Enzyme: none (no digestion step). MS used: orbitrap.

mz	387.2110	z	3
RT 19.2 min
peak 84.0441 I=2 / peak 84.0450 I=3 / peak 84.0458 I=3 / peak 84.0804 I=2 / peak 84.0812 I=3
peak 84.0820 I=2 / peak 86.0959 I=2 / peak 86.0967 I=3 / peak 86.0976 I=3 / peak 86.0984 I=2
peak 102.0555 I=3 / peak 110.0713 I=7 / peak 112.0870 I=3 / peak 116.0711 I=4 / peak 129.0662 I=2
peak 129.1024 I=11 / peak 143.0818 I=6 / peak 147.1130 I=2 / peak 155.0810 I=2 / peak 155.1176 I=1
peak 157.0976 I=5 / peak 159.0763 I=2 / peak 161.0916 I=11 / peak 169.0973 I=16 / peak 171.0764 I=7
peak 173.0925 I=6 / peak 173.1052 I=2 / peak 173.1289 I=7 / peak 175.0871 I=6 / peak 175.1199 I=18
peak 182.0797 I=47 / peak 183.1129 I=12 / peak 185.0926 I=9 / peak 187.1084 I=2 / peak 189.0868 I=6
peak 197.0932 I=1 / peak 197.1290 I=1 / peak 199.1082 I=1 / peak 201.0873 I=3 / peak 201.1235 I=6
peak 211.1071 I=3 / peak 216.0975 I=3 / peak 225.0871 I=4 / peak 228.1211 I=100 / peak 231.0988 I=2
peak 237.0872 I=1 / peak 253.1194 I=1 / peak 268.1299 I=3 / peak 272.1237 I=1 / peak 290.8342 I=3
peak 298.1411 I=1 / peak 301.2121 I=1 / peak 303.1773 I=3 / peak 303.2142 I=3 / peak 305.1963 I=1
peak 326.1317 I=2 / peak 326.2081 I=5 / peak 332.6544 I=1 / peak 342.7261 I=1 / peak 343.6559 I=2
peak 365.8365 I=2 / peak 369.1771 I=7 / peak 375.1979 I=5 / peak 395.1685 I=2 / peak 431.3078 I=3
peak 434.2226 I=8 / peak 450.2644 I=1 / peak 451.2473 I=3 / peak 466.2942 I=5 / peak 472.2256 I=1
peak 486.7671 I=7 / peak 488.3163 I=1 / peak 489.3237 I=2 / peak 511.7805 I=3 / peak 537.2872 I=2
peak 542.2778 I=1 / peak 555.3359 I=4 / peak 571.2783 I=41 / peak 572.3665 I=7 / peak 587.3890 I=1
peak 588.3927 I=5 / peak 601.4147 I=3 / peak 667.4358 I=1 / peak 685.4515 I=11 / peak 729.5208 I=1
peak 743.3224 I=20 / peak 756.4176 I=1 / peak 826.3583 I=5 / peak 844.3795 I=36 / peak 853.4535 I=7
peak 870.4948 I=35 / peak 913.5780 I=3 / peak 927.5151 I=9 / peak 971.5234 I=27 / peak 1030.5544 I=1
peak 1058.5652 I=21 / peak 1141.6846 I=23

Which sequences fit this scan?
TSTPNSRIQR (98%)

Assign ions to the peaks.
ion	m/z
y1+	175.1199
y2+	303.1773
y4+	572.3665
y7+	870.4948
y7+++	290.8342
y8+	971.5234
y9+	1058.5652
b2+	189.0868
y4-NH3+	555.3359
y6-NH3+	756.4176
y7-NH3+	853.4535
b2-H2O+	171.0764
b3-H2O+	272.1237
b4-H2O+	369.1771
a2+	161.0916
Q-NH3 immonium	84.0441
L/I immonium	86.0967
R-NH3 immonium	112.0870